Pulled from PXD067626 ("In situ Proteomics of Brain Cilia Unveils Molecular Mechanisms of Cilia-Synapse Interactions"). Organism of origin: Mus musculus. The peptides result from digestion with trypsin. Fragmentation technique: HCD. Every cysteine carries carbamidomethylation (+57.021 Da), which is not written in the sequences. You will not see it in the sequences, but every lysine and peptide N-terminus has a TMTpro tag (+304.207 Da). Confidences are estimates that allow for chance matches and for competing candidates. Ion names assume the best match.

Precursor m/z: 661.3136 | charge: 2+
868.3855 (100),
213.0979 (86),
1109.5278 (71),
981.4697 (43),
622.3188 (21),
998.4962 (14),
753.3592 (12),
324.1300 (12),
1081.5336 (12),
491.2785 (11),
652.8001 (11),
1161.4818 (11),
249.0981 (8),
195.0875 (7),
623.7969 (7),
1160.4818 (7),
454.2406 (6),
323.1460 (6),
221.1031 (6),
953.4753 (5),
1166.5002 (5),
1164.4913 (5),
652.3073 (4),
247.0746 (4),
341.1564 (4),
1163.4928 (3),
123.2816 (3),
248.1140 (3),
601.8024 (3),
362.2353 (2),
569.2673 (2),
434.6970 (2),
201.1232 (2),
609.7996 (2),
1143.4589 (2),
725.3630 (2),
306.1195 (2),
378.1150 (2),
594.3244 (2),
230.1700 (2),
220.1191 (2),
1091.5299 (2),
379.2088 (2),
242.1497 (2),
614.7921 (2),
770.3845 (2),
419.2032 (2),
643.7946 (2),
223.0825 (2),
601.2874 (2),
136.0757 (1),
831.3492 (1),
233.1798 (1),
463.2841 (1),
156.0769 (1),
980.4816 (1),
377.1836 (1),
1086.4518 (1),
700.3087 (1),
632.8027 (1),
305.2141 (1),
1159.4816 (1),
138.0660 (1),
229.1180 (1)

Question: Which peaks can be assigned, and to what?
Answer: y2 = 213.0979, y3 = 341.1564, y4 = 454.2406, y5 = 569.2673, y6 = 700.3087, y7 = 831.3492, b1 = 362.2353, b2 = 491.2785, b3 = 622.3188, b4 = 753.3592, b5 = 868.3855, b6 = 981.4697, b7 = 1109.5278, b8(2+) = 623.7969, y2-H2O = 195.0875, y3-H2O = 323.1460, y3-NH3 = 324.1300, b8-H2O(2+) = 614.7921, a2 = 463.2841, a3 = 594.3244, a4 = 725.3630, a6 = 953.4753, a7 = 1081.5336, precursor-H2O(2+) = 652.3073, precursor-NH3(2+) = 652.8001, int(DL-CO) = 201.1232, int(DL) = 229.1180, int(LQ) = 242.1497, int(MD) = 247.0746, int(MMD) = 378.1150, int(LQH) = 379.2088, cleaved tag = 305.2141

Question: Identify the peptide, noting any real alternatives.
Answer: GEMMDLQHG
Est. probability: 99%
Alternatives: none in contention

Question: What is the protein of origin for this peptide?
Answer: L-lactate dehydrogenase B chain (Ldhb, P16125), residues 61 to 69; number of other genes with the same peptide: 1.

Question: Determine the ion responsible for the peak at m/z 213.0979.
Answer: That peak, m/z 213.0979, is y2: the last 2 residues (HG), charge 1+.

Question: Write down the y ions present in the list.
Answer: y2, y3, y4, y5, y6 and y7.

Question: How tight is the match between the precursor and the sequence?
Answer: A theoretical m/z of 661.3136 puts the error at 0.0 ppm.